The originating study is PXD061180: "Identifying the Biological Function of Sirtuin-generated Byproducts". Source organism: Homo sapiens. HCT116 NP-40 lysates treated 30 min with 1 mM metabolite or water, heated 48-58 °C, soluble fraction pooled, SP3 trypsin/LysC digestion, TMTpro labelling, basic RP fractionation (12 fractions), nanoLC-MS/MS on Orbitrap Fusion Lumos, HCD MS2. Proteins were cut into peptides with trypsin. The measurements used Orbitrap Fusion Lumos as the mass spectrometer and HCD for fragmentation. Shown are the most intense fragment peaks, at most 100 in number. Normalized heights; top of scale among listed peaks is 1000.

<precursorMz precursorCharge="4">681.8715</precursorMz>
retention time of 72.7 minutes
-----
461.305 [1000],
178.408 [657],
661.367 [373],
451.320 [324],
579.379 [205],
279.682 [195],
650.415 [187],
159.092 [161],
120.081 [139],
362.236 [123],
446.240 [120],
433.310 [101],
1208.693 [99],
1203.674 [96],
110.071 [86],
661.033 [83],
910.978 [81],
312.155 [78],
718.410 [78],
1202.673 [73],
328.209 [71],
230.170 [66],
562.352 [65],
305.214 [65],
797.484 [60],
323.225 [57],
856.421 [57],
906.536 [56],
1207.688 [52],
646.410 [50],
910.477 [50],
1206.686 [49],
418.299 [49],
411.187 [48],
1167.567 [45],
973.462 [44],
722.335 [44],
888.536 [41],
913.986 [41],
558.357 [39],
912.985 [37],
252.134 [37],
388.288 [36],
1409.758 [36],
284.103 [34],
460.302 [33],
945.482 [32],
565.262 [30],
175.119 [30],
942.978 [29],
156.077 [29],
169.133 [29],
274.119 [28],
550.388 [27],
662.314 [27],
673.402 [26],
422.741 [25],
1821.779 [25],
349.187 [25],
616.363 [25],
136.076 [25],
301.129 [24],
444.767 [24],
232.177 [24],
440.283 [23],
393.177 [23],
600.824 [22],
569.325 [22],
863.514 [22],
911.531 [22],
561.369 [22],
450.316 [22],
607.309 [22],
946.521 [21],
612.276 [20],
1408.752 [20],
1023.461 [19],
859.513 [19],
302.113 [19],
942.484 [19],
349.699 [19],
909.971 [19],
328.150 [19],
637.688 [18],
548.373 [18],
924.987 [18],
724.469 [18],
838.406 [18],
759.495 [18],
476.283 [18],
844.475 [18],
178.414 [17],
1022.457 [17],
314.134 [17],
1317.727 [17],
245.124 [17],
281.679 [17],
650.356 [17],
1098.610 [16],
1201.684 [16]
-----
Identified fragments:
y1 +K(+304.21) 451.32
y2 +Q 579.38
y3 +A 650.42
y4 +F 797.48
y5 +N 911.53
y9 1408.75
y13++ 909.97
b1 +(+304.21)-G 362.24
b2 +V 461.31
b3 +P 558.36
b7 906.54
y2-H2O 561.37
y2-NH3 562.35
y2-NH3++ 281.68
a2 433.31
internal-PPG 252.13
internal-PVD 312.16
internal-PSE 314.13
internal-PPPG 349.19
internal-PPSE 411.19
internal-PPPPG 446.24
internal-PGPPSE 565.26
internal-PPSEPV 607.31
internal-PVDWN 612.28
imm. F 120.08
imm. W 159.09
cleaved tag 305.21
Ranked matches:
* (+304.21)-GVPPPPGPPSEPVDWNFAQK(+304.21) (prob. 99%)
PTMs: a TMTpro tag on the N-terminus and a TMTpro tag on K20 | Elemental formula: C115[13C]14H192N26[15N]4O34 | Calculated monoisotopic mass: 2723.4568 Da | Matched intensity: 45% | Cleavages seen: 10 of 19 | Stretches of unproven order: P4-G7, P8-E11, P12-W15
Probably mixed in: (+304.21)-LLDLELTSR [z=2] - y1 175.12, y4 476.28, b3 646.41, y6 718.41, b4 759.50, b5 888.54, y8 946.52